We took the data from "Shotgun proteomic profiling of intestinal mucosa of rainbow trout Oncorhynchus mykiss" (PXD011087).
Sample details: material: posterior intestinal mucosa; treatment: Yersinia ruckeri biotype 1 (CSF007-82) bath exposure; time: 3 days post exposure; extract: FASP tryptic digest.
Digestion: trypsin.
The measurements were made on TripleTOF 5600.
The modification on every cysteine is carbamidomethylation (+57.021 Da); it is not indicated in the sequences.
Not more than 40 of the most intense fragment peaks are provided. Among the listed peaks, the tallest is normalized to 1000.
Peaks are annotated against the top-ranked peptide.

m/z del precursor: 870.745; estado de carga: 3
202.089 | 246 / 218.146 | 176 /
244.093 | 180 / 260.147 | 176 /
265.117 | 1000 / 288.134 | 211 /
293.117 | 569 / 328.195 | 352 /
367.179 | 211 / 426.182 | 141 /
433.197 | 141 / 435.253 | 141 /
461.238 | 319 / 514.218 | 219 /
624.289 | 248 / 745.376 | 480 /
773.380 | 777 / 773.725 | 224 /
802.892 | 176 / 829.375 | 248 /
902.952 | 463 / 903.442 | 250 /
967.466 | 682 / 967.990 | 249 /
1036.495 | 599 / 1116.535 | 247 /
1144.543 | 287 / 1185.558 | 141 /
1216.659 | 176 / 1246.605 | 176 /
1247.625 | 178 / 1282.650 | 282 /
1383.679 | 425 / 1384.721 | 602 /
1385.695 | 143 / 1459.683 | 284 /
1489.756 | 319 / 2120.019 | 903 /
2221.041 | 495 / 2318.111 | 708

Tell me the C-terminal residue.
Lysine (K).

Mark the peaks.
y2 at 218.146, int(DQ) at 244.093, a2 at 265.117, int(TW) at 288.134, b2 at 293.117, y4 at 461.238, y5 at 624.289, y12++ at 745.376, y19+++ at 773.380, y13++ at 802.892, y15++ at 902.952, y16++ at 967.466, y10 at 1246.605, y11-H2O at 1384.721, y11-NH3 at 1385.695, y12 at 1489.756, y17 at 2120.019, y18 at 2221.041, y19 at 2318.111

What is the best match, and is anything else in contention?
YEPTWESIDSRPLPEWYDQAK
How sure: very high